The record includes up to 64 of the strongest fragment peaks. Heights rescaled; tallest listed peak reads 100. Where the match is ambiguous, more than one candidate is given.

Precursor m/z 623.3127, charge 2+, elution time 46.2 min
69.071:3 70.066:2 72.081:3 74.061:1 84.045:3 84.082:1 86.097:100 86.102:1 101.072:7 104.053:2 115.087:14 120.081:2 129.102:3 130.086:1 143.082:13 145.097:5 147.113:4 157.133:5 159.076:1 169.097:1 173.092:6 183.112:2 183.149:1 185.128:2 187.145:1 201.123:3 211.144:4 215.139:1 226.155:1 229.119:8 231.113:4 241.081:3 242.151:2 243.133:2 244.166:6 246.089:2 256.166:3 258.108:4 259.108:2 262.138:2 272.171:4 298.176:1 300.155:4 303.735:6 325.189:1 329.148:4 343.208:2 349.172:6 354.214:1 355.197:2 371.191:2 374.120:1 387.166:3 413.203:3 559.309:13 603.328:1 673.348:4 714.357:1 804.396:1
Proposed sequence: AAIDAMNPLSDK
Confidence: 99%
Competing matches: none
Monoisotopic mass: 1244.6071 Da | Precursor error: +3.0 ppm | Intensity explained: 71% | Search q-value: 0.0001 | Protein: Exopolysaccharide export protein/domain GumC/Wzc1 (GumC) (R53137_KAKDMLNK_00104, A0ABN9YNG7) | Organism: Fructobacillus tropaeoli | Order taken from the database: P8-L9
Peak annotations: 70.07 [immonium P] | 84.08 [immonium K-NH3] | 86.10 [immonium L/I] | 104.05 [immonium M] | 115.09 [a2] | 129.10 [y1-H2O] | 130.09 [y1-NH3] | 143.08 [b2] | 147.11 [y1] | 157.13 [internal AI-CO] | 183.11 [internal LS-H2O] | 183.15 [internal PL-CO] | 185.13 [internal AI] | 201.12 [internal LS] | 211.14 [internal PL] | 229.12 [internal ID] | 246.09 [internal MN] | 256.17 [b3] | 262.14 [y2] | 298.18 [internal PLS] | 300.16 [internal AID] | 325.19 [internal NPL] | 349.17 [y3] | 371.19 [b4] | 413.20 [internal PLSD] | 559.31 [y5] | 673.35 [y6] | 804.40 [y7]

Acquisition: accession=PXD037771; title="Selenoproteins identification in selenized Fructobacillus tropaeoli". The sample material stems from Fructobacillus tropaeoli. The sample: strain: CRL 2034; material: cell-free extract; medium: MRSf; time: 24 h growth; extract: size-exclusion chromatography selenium peak fraction, trypsin digest. Protein digestion was performed with trypsin. Mass spectrometer: Q Exactive HF. Fragmentation method: HCD.